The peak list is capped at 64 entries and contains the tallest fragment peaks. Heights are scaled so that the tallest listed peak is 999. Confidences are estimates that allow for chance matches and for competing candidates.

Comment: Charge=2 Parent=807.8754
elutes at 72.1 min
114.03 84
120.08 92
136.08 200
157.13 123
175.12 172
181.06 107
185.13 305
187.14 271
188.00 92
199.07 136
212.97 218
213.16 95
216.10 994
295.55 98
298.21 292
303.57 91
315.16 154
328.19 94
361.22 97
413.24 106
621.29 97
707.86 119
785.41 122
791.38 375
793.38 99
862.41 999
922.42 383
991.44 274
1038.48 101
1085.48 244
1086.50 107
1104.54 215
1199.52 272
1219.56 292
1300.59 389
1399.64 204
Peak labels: {"y1+ +R": 175.12, "y4+ +EWM": 621.29, "y6+ +GI": 791.38, "y7+ +M": 922.42, "y8+ +Y": 1085.48, "y9+ +N": 1199.52, "y10+ +T": 1300.59, "y11+ +V": 1399.64, "b2+ +SQ": 216.10, "b3+ +V": 315.16, "b2-NH3+": 199.07, "Y immonium": 136.08}
Suggested sequence: SQVTNYMGIEWMR (prob. 0.99)
Chemical formula: C70H107N19O21S2
Theoretical neutral mass: 1613.7330 Da
Intensity explained: 45%
Bond coverage: 8 of 12
Measured neutral mass: 1613.736 Da
Likely also present: AILVDLEPGTMDSVR, charge 2, m/z 808.42; its peaks: b2+ 185.13, b3+ 298.21, y8+ 862.41, y9+ 991.44, y10+ 1104.54, y11+ 1219.56

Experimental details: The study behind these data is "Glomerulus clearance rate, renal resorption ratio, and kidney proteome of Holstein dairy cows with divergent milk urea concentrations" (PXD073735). Sample from Bos taurus. Experimental condition: strain: German Holstein; material: kidney cortex and medulla; medium: total mixed ration, 15% crude protein. The enzyme used for digestion was trypsin. Instrument used: Q Exactive HF.